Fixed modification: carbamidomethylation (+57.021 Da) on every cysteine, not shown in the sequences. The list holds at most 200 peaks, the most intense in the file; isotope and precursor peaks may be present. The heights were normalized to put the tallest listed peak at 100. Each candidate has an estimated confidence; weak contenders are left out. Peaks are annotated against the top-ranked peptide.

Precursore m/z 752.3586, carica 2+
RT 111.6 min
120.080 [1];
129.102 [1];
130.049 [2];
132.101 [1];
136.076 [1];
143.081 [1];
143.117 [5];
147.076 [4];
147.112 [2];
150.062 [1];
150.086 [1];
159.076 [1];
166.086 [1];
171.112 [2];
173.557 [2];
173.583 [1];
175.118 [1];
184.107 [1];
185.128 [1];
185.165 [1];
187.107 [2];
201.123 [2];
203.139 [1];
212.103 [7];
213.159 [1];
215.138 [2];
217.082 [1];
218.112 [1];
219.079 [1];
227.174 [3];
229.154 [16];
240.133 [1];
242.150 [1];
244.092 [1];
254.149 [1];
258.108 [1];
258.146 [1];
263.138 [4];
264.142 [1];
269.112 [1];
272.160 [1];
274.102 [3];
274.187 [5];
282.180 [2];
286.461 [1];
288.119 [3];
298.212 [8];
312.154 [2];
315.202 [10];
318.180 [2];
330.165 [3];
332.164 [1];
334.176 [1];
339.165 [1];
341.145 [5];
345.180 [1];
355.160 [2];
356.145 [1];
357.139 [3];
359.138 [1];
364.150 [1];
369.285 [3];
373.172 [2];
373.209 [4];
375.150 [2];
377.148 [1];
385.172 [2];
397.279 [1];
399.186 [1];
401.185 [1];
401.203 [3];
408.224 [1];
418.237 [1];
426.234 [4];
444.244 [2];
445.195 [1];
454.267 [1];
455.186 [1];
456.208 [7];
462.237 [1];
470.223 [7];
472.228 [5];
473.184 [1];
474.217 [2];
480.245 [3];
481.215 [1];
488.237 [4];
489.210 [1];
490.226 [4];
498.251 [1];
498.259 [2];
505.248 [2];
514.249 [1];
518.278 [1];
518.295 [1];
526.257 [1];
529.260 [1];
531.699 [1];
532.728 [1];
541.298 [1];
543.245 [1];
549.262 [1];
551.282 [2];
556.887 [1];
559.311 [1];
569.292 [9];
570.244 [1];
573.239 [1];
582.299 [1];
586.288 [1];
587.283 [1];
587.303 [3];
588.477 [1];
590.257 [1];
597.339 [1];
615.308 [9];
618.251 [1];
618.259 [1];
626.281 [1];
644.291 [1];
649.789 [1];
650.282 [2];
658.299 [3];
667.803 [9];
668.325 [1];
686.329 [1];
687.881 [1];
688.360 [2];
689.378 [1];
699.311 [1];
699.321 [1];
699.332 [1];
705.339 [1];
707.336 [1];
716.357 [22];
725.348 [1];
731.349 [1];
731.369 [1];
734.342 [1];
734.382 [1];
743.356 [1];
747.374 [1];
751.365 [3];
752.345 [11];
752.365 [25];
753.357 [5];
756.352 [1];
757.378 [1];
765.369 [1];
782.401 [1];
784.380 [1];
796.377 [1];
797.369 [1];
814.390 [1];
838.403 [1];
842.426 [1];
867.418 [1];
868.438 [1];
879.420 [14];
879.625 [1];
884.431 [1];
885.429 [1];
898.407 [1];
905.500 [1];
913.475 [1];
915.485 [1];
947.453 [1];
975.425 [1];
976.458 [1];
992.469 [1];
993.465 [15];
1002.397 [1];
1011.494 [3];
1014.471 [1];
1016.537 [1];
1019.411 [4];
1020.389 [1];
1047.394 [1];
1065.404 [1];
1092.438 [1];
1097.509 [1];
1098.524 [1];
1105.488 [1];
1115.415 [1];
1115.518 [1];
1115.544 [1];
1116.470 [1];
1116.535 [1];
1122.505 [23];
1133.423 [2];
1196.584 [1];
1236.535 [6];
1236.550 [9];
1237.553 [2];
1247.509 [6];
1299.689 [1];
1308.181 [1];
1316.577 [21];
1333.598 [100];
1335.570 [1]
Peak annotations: 147.112 is y1; 315.202 is y3; 444.244 is y4; 615.308 is y6; 716.357 is y7; 879.420 is y8; 993.465 is y9; 1122.505 is y10; 1236.550 is y11; 1333.598 is y12; 171.112 is b2; 129.102 is y1-H2O; 201.123 is y2-NH3; 426.234 is y4-H2O; 699.332 is y7-NH3; 1105.488 is y10-NH3; 1316.577 is y12-NH3; 658.299 is y12-H2O++; 143.117 is a2; 743.356 is prec-H2O++; 159.076 is TG internal; 184.107 is PN-CO internal; 212.103 is PN internal; 244.092 is NE internal; 341.145 is PNE internal; 455.186 is PNEN internal; 618.251 is PNENY internal; 136.076 is imm Y; 1237.553 is y11 13C
Best candidate: AVPNENYTGNEPAK
How sure: confident
Mods: none
Elemental formula: C64H98N18O24
Precursor mass error: +1.7 ppm
Share of listed intensity explained: 46%
Bond coverage: 10 of 13
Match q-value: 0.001
Peptide ends: one end was not made by the enzyme
Residues the ladder does not order: A1-V2, G9-N10, P12-A13

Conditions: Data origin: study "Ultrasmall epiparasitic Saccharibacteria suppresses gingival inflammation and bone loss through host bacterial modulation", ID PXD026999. Derived from Schaalia odontolytica. Sample details: material: cell wall; medium: brain heart infusion (BHI) broth; time: 24 h growth; extract: mutanolysin-released cell wall proteins. Proteolysis: trypsin. The data come from Orbitrap Fusion.